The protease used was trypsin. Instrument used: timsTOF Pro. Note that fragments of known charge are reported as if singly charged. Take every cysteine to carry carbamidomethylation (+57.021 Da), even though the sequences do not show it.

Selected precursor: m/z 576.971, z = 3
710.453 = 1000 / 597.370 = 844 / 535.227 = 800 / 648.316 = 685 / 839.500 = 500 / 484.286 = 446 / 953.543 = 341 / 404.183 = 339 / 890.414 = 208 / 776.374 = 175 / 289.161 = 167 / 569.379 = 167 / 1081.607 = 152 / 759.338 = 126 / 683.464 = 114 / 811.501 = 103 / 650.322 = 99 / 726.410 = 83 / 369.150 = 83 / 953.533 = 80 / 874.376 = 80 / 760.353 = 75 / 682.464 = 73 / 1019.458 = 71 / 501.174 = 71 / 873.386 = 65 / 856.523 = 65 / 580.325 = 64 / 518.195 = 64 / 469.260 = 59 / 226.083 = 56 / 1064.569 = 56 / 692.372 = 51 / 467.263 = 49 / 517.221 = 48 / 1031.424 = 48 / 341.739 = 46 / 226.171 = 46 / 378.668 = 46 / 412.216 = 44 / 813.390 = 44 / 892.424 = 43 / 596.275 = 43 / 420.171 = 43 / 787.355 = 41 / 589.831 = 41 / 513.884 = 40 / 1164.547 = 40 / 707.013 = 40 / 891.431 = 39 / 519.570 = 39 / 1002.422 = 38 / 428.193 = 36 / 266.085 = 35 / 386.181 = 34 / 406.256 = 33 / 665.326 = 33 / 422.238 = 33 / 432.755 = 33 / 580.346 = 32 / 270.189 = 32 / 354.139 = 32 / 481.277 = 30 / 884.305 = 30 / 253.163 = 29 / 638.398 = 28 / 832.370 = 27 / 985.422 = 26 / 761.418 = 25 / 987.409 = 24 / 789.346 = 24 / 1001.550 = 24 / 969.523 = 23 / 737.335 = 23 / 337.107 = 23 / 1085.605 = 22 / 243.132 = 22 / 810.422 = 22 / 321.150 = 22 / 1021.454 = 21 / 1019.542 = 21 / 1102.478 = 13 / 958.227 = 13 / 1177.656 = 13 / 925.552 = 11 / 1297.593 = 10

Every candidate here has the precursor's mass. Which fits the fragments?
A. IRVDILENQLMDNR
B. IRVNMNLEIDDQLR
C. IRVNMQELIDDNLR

A, peptide IRVDILENQLMDNR. How many b and y ions match? 14 for A, 1 for B and 1 for C.

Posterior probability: 0.99
Ion assignments: b6 710.453 | b5 597.370 | y4 535.227 | y5 648.316 | b7 839.500 | b4 484.286 | b8 953.543 | y3 404.183 | y7 890.414 | y6 776.374 | y2 289.161 | a5 569.379 | b9 1081.607 | y6-17 759.338 | a7 811.501 | a6 682.464 | y8 1019.458 | y7-17 873.386 | y4-17 518.195 | b9-17 1064.569 | b4-17 467.263 | y4-18 517.221 | y8-17 1002.422 | y3-18 386.181 | b5-17 580.346 | b2 270.189 | b2-17 253.163 | internal-LE 243.132 | b10-17 1177.656